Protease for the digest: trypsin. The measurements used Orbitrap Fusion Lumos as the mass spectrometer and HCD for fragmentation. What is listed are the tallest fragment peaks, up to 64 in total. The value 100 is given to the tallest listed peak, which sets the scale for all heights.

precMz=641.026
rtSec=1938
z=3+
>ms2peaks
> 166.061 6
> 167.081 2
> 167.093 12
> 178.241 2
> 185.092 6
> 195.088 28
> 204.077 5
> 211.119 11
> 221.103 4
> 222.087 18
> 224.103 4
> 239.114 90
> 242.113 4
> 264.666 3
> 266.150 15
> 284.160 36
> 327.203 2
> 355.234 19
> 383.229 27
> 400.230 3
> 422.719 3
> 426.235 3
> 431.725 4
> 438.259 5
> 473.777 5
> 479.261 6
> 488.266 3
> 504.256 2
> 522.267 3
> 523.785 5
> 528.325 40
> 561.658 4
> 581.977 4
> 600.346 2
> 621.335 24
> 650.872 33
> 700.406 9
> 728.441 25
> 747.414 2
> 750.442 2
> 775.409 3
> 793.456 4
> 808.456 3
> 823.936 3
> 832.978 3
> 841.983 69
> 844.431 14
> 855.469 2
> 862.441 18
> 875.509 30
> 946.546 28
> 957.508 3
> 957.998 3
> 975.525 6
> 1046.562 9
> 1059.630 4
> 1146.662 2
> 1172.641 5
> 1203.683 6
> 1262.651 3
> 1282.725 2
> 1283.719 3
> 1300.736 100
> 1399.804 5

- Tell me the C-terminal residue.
  Lysine, K.

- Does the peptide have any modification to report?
  Negative.

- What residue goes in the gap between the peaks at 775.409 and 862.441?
  For a gap of 87.032, the match is serine (S), with residue mass 87.032.

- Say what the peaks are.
  y(4) at 528.325; y(4)++ at 264.666; y(6) at 728.441; y(7) at 875.509; y(7)++ at 438.259; y(8) at 946.546; y(8)++ at 473.777; y(9) at 1059.630; y(10) at 1146.662; y(11) at 1203.683; y(12) at 1300.736; y(12)++ at 650.872; y(13) at 1399.804; y(13)++ at 700.406; y(15)++ at 793.456; y(16)++ at 841.983; y(16)+++ at 561.658; b(2) at 239.114; b(5) at 522.267; b(6) at 621.335; b(8) at 775.409; b(9) at 862.441; b(9)++ at 431.725; b(10) at 975.525; b(10)++ at 488.266; b(11) at 1046.562; b(11)++ at 523.785; y(12)-H2O at 1282.725; y(12)-NH3 at 1283.719; y(16)-H2O++ at 832.978; b(2)-H2O at 221.103; b(5)-H2O at 504.256; b(9)-H2O at 844.431; b(9)-H2O++ at 422.719; b(10)-H2O at 957.508; b(10)-H2O++ at 479.261; b(13)-H2O at 1262.651; a(2) at 211.119; a(8) at 747.414; PS-H2O internal at 167.081; PS internal at 185.092; PGS-H2O internal at 224.103; PGS internal at 242.113; PSV-H2O internal at 266.150; PSV internal at 284.160; PSVV internal at 383.229; SLPQ internal at 426.235

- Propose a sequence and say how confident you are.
  THPSVVPGSIAFSLPQRK, 99%